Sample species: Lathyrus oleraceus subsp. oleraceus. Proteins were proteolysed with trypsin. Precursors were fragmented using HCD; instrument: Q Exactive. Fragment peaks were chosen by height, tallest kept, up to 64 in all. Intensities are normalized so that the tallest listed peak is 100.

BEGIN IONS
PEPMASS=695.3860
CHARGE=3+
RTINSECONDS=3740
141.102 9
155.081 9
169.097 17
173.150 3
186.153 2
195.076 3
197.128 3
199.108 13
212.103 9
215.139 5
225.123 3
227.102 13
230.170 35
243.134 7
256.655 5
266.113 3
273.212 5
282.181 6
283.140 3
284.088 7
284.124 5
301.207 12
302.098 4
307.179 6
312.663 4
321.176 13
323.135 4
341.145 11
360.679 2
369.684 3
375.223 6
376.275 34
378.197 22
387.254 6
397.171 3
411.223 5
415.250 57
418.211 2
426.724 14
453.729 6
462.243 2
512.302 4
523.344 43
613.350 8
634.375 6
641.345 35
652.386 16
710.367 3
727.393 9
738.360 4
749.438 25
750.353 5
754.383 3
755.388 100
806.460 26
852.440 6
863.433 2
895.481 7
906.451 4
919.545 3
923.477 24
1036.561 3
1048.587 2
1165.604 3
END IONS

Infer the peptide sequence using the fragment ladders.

Precursor: m/z 695.3860; charge: 3+; neutral mass: 2083.136 Da.

The y ladder begins at 19.018 (water plus a proton) and is read from the C-terminus:
y1 376.275: +357.257 = K(+229.16)
y2 523.344: +147.069 = F
y3 652.386: +129.042 = E
y4 749.438: +97.052 = P
y5 806.460: +57.022 = G
y6 919.545: +113.085 = L/I
y7 1048.587: +129.042 = E
From: last y ion; to: whole peptide (MH+); difference: 1035.56 = a stretch that the mass alone does not identify

b series from the N-terminal end, starting value H+ (1.007):
b1 301.207: +300.200 = A with the terminal +229.16
b2 415.250: +114.043 = N
b3 512.302: +97.052 = P
b4 641.345: +129.043 = E
b5 755.388: +114.043 = N
b6 852.440: +97.052 = P
b7 923.477: +71.037 = A
b8 1036.561: +113.084 = L/I
b9 1165.604: +129.043 = E

The peptide comes out as (tmt)-ANPENPAIELGPEFK(tmt), calculated mass 2083.136 Da. Telling L from I takes more than these masses.

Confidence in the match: secure, 99%
Assigned peaks: 755.39 b5+ | 415.25 b2+ | 523.34 y2+ | 230.17 cleaved tag | 641.35 b4+ | 376.28 y1+ | 806.46 y5+ | 749.44 y4+ | 923.48 b7+ | 169.10 internal PA | 652.39 y3+ | 227.10 internal PE | 199.11 internal PE-CO | 301.21 b1+ | 341.15 internal NPE | 727.39 a5+ | 141.10 internal PA-CO | 155.08 internal GP | 212.10 internal NP | 613.35 a4+ | 243.13 internal IE | 895.48 a7+ | 375.22 y4++ | 852.44 b6+ | 387.25 a2+ | 282.18 internal PAI | 634.38 y3-H2O+ | 284.12 internal GPE | 273.21 a1+ | 215.14 internal IE-CO | 411.22 internal PAIE | 738.36 b5-NH3+ | 323.14 internal NPE-H2O | 512.30 b3+ | 906.45 b7-NH3+ | 919.55 y6+ | 225.12 internal IE-H2O | 266.11 internal GPE-H2O | 1036.56 b8+ | 283.14 internal NPA | 1165.60 b9+ | 1048.59 y7+